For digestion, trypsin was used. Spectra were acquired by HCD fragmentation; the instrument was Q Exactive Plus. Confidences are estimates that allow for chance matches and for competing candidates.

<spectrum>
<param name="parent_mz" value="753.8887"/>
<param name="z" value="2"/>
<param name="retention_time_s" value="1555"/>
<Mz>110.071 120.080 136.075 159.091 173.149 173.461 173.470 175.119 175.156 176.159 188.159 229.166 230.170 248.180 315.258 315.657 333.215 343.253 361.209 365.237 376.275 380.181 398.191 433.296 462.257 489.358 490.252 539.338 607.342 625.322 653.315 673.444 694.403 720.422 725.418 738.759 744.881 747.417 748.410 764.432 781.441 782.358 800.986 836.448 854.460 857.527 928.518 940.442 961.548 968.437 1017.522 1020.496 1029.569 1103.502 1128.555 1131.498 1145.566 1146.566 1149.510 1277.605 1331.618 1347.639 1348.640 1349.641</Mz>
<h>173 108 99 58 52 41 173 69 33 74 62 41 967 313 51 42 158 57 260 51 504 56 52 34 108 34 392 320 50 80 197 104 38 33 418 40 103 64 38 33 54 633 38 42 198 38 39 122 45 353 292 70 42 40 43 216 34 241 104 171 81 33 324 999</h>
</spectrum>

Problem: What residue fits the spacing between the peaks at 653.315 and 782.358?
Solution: That is a gap of 129.043, so it matches glutamate (E) (residue mass 129.043).

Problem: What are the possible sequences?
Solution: (+229.16)-MEYEWYK(+229.16) (0.99)

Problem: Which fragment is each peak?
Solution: 136.075 imm(Y) | 159.091 imm(W) | 230.170 whole tag | 333.215 a1 | 361.209 b1 | 376.275 y1 | 462.257 a2 | 490.252 b2 | 539.338 y2 | 625.322 a3 | 653.315 b3 | 725.418 y3 | 744.881 precursor-H2O++ | 782.358 b4 | 836.448 y4-H2O | 854.460 y4 | 940.442 a5 | 968.437 b5 | 1017.522 y5 | 1103.502 a6 | 1128.555 y6-H2O | 1131.498 b6 | 1146.566 y6

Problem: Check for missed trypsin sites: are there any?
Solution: There are none.

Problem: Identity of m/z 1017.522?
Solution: For m/z 1017.522, the assignment is y5: the last 5 residues (YEWYK), charge 1+.

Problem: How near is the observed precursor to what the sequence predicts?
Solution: The theoretical m/z is 753.8888, which gives an error of -0.1 ppm.

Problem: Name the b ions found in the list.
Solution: b1, b2, b3, b4, b5 and b6.